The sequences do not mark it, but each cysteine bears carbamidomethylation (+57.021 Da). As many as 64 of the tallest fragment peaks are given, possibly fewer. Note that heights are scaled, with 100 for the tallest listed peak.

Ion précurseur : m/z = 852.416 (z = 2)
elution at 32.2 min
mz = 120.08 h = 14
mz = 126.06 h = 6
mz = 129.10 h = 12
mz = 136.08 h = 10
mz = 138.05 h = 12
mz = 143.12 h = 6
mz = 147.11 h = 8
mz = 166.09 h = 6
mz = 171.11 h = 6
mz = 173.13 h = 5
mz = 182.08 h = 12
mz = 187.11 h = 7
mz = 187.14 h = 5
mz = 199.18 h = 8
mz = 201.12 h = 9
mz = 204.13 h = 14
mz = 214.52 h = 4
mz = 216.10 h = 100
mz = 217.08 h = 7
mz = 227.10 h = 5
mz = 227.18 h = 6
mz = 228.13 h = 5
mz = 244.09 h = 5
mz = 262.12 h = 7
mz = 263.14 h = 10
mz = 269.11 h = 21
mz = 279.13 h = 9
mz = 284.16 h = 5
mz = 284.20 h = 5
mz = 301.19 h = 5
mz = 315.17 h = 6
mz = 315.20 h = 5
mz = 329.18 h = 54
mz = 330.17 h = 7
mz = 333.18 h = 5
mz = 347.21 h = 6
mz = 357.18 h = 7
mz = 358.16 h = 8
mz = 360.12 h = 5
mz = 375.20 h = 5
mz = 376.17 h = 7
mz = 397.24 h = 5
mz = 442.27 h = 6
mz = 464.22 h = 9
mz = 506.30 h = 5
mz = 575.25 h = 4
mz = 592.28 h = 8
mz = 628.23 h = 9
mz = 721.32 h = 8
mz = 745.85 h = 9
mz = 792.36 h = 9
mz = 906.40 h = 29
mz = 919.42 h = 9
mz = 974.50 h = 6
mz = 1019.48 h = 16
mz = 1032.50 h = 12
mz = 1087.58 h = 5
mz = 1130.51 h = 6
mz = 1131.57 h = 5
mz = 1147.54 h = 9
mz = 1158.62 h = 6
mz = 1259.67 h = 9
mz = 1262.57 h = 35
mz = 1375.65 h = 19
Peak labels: y1 +K 147.11, y2 +G 204.13, y3 +Q(+0.98) 333.18, y4 +M 464.22, y5 +Q 592.28, y6 +E 721.32, y7 +A 792.36, y8 +N 906.40, y9 +I 1019.48, y10 +Q 1147.54, y11 +D 1262.57, y12 +I 1375.65, b2 +TN 216.10, b3 +I 329.18, b4 +I 442.27, y1-H2O 129.10, y2-NH3 187.11, y3-H2O 315.17, y5-NH3 575.25, y10-NH3 1130.51, a3 301.19, II-CO internal 199.18, II internal 227.18, NI internal 228.13, DQ internal 244.09, IDQ internal 357.18
Likeliest peptide: TNIIDQINAEQMQ(+0.98)GK
Confidence in the match: 99%
Runners-up: -
Modifications: deamidation on Q13; Elemental formula: C70H118N20O27S; Monoisotopic mass: 1702.8196 Da; Cleavages seen: 13 of 14; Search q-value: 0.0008; From protein: Large ribosomal subunit protein bL19 (rplS, Q5ZYH7); Position in protein: 2-16; Order not shown by the fragments: T1-N2

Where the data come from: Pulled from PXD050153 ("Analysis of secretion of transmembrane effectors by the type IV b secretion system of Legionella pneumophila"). Source organism: Legionella pneumophila. Protease: trypsin. Run on Q Exactive, fragmented with HCD.